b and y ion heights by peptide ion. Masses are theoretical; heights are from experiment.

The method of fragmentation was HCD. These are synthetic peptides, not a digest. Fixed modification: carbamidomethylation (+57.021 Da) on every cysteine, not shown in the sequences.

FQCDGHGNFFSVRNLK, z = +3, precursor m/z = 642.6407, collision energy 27
825.894 [100](y14 2+) 276.134 [32](b2) 688.365 [18](y12 2+)
745.879 [16](y13 2+) 716.441 [12](y6) 659.854 [8](y11 2+)
890.405 [8](b15 2+) 591.325 [7](y10 2+) 863.510 [7](y7)
889.923 [7](y15 2+) 147.113 [6](y1) 436.165 [4](b3)
1181.643 [4](y10) 530.341 [3](y4) 532.206 [3](b9 2+)
629.409 [3](y5) 1010.578 [3](y8) 432.259 [2](y7 2+)
458.672 [2](b8 2+) 505.793 [2](y8 2+) 833.863 [2](b14 2+)
1124.621 [2](y9) 260.197 [1](y2) 358.724 [1](y6 2+)
374.240 [1](y3) 551.192 [1](b4) 745.272 [1](b6)
916.337 [1](b8)

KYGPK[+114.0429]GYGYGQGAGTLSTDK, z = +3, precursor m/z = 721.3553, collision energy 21
721.347 [100](b13 2+) 657.317 [7](b11 2+) 849.431 [6](y9)
1034.511 [3](y11) 564.777 [2](b9 2+) 593.288 [2](b10 2+)
685.828 [2](b12 2+) 688.378 [2](b5) 737.844 [2](y15 2+)
792.410 [2](y8) 1017.482 [2](y19 2+)

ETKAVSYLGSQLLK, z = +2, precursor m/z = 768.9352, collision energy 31
1008.572 [100](y9) 1107.641 [52](y10) 1178.678 [47](y11)
430.230 [36](b4) 645.393 [35](y6) 921.540 [29](y8)
653.890 [26](y12 2+) 758.477 [25](y7) 529.298 [16](b5)
147.113 [14](y1) 260.197 [14](y2) 359.193 [9](b3)
704.414 [9](y13 2+) 373.281 [7](y3) 588.372 [7](y5)
1306.773 [5](y12) 501.340 [4](y4) 231.098 [3](b2)
616.330 [3](b6) 892.477 [3](b8) 1164.589 [3](b11)
779.393 [2](b7) 1277.674 [2](b12)

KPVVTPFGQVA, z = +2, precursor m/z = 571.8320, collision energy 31
954.541 [100](b9) 769.461 [29](b7) 525.340 [26](b5)
424.292 [25](b4) 189.123 [22](y2) 826.482 [17](b8)
477.774 [10](b9 2+) 413.745 [8](b8 2+) 325.223 [6](b3)
719.372 [6](y7) 618.325 [5](y6) 311.700 [4](b6 2+)
527.308 [4](b10 2+) 622.392 [4](b6) 1053.609 [3](b10)
226.155 [2](b2)

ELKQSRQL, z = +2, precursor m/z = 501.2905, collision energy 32
631.352 [100](y5) 503.294 [52](y4) 759.447 [45](y6)
380.227 [42](y6 2+) 435.743 [18](b7 2+) 371.714 [16](b6 2+)
436.769 [14](y7 2+) 243.134 [7](b2) 371.229 [6](b3)
416.262 [6](y3) 742.421 [6](b6) 499.287 [3](b4)
132.102 [2](y1) 260.160 [2](y2) 870.479 [2](b7)
872.531 [2](y7)

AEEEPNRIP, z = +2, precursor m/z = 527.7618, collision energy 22
596.352 [100](y5) 939.453 [96](b8) 116.071 [56](y1)
854.437 [48](y7) 459.172 [42](b4) 201.087 [41](b2)
470.230 [37](b8 2+) 413.688 [26](b7 2+) 330.130 [21](b3)
725.394 [21](y6) 427.722 [14](y7 2+) 229.155 [7](y2)

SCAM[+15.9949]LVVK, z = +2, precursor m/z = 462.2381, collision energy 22
676.406 [100](y6) 248.070 [45](b2) 418.722 [23](y7 2+)
147.113 [14](y1) 246.181 [12](y2) 605.369 [12](y5)
678.295 [8](b6) 777.363 [7](b7) 319.107 [5](b3)
345.250 [4](y3) 458.334 [4](y4) 466.142 [3](b4)
579.227 [3](b5) 836.437 [3](y7)

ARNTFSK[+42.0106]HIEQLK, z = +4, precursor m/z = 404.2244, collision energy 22
512.793 [100](y8 2+) 443.236 [30](b4) 586.327 [17](y9 2+)
342.188 [10](b3) 469.277 [9](y7 2+) 767.441 [9](y6)
384.224 [7](y6 2+) 391.221 [4](y9 3+) 630.382 [4](y5)
147.113 [3](y1) 259.153 [3](y4 2+) 517.298 [3](y4)
222.122 [2](b4 2+) 228.146 [2](b2) 260.197 [2](y2)
388.255 [2](y3) 295.656 [1](b5 2+) 590.305 [1](b5)

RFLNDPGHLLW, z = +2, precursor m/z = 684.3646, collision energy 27
525.778 [100](b9 2+) 469.236 [94](b8 2+) 646.331 [75](b5)
582.320 [63](b10 2+) 722.398 [29](y6) 937.464 [14](b8)
800.405 [12](b7) 568.324 [11](y4) 318.181 [10](y2)
1050.548 [10](b9) 205.097 [7](y1) 531.304 [2](b4)
1163.632 [2](b10) 431.265 [1](y3)

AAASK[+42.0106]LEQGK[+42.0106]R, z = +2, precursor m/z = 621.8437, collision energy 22
772.431 [100](y6) 659.347 [88](y5) 550.807 [81](y9 2+)
515.288 [63](y8 2+) 402.246 [53](y3) 530.305 [53](y4)
175.119 [37](y1) 584.340 [35](b6) 471.256 [32](b5)
1029.569 [31](y8) 942.537 [30](y7) 1068.568 [27](b10)
841.441 [24](b8) 713.383 [23](b7) 143.081 [16](b2)
214.119 [15](b3) 471.772 [13](y7 2+) 301.151 [12](b4)
586.325 [10](y10 2+) 345.224 [9](y2) 1100.606 [8](y9)
898.463 [4](b9)

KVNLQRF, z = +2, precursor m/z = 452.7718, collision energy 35
677.373 [100](y5) 776.441 [60](y6) 563.330 [16](y4)
450.246 [13](y3) 166.086 [9](y1) 228.171 [8](b2)
322.187 [4](y2) 370.232 [3](b6 2+) 342.214 [2](b3)

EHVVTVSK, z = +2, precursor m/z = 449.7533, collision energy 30
267.109 [100](b2) 234.145 [97](y2) 632.398 [93](y6)
533.329 [82](y5) 147.113 [63](y1) 385.232 [58](y7 2+)
434.261 [55](y4) 366.177 [53](b3) 333.213 [22](y3)
465.246 [15](b4) 566.293 [8](b5)

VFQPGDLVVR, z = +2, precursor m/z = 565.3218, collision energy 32
755.441 [100](y7) 883.500 [12](y8) 247.144 [11](b2)
486.340 [11](y4) 658.388 [7](y6) 175.119 [6](y1)
378.224 [5](y7 2+) 373.256 [4](y3) 375.203 [4](b3)
274.187 [3](y2) 601.367 [2](y5) 1030.568 [1](y9)

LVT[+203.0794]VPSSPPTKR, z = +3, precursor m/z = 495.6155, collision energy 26
869.484 [100](y8) 435.246 [57](y8 2+) 213.160 [16](b2)
484.780 [10](y9 2+) 598.367 [7](y5) 772.431 [4](y7)
685.399 [3](y6) 968.552 [3](y9) 299.687 [2](y5 2+)
343.203 [1](y6 2+)